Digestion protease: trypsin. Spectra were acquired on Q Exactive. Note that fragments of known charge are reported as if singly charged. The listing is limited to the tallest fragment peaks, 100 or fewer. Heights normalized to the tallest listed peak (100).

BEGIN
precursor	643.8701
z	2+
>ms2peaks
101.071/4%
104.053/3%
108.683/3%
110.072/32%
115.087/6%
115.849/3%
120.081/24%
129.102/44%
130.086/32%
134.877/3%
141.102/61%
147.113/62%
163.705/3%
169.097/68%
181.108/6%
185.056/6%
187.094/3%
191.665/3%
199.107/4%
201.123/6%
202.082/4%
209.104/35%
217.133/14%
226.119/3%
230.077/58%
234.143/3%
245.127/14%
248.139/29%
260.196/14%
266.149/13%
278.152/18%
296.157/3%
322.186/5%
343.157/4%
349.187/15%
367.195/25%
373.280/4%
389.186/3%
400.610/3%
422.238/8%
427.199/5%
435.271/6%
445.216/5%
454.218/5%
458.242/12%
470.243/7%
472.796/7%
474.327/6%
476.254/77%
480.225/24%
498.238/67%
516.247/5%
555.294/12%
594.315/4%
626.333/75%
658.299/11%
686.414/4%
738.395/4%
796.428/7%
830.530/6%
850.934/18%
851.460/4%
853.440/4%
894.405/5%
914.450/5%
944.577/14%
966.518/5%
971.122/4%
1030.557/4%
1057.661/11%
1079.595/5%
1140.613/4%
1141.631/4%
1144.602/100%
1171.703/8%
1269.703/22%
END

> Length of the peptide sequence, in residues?
Length: 11 residues.

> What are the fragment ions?
ion	m/z
y1 +K	147.113
y2 +I	260.196
y3 +L	373.280
y4 +T	474.327
y7 +DKL	830.530
y8 +N	944.577
y8(2+)	472.796
y9 +L	1057.661
y10 +N	1171.703
b2 +DN	230.077
b3 +L	343.157
b8	914.450
b10 +LI	1140.613
y1-18	129.102
y1-17	130.086
a2	202.082

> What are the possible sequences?
DNLNDKLTLIK
Conf.: near certain, 99%

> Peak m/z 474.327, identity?
Identity of m/z 474.327: y4 - the last 4 residues (TLIK), charge 1+.